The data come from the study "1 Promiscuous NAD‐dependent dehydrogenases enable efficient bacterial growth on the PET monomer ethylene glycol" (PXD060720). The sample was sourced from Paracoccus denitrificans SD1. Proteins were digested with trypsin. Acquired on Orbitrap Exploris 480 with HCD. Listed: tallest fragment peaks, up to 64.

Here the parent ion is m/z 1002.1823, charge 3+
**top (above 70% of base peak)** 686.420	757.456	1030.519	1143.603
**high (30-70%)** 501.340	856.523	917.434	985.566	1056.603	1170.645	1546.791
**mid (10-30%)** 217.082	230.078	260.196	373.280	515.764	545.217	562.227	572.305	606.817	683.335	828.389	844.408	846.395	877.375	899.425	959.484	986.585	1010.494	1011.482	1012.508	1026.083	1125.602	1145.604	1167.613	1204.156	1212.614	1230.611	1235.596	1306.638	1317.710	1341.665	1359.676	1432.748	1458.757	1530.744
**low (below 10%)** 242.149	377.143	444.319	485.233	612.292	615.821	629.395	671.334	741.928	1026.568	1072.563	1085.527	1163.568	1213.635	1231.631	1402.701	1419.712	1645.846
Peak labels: 260.196 y2+ +IK | 373.280 y3+ +I | 444.319 y4+ +A | 501.340 y5+ +G | 629.395 y6+ +Q | 686.420 y7+ +G | 757.456 y8+ +A | 856.523 y9+ +V | 985.566 y10+ +E | 1056.603 y11+ +A | 1170.645 y12+ +N | 1317.710 y13+ +F | 1432.748 y14+ +D | 1546.791 y15+ +N | 1645.846 y16+ +V | 683.335 b8+ | 846.395 b9+ +Y | 917.434 b10+ +A | 1030.519 b11+ +L | 1143.603 b12+ +I | 1359.676 b14+ +SE | 1458.757 b15+ +V | 828.389 b9-H2O+ | 899.425 b10-H2O+ | 1012.508 b11-H2O+ | 1125.602 b12-H2O+ | 1212.614 b13-H2O+ | 1341.665 b14-H2O+ | 217.082 internal-SE | 230.078 internal-ND | 242.149 internal-GAI | 377.143 internal-NDF
Match: APLGTAGDYALISEVNDFNAEVAGQGAIIK
Confidence in the match: good
Lower-ranked matches: PALGTAGDYALISEVNDFNAEVAGQGAIIK (speculative)
Molecular formula: C133H210N34O45; Theoretical neutral mass: 3003.5189 Da; Bonds covered: 20 of 29; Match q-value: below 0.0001; Organism: Paracoccus denitrificans; Residues the ladder does not order: A1-D8, S13-E14, I29-K30